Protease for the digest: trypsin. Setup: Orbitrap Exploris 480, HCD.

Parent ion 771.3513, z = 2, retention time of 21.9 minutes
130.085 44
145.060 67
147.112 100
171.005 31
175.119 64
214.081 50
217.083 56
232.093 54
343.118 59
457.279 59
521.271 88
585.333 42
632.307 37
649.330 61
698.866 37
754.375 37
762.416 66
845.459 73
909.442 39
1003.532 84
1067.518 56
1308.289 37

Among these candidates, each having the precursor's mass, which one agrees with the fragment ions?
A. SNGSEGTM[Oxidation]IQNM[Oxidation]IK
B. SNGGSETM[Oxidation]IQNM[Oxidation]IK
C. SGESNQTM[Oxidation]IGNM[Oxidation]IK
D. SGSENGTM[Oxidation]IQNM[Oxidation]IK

It is D, SGSENGTM[Oxidation]IQNM[Oxidation]IK. b and y ions that find a matching peak: 6 for A, 5 for B, 4 for C and 8 for D.

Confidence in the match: 99%
Fragment assignments: y1-NH3 (130.085); b2 (145.060); y1 (147.112); b3-H2O (214.081); internal-SE (217.083); b3 (232.093); b4-H2O (343.118); y4 (521.271); y5-CH4SO (585.333); y5-NH3 (632.307); y5 (649.330); y6 (762.416); y7 (909.442); y9 (1067.518)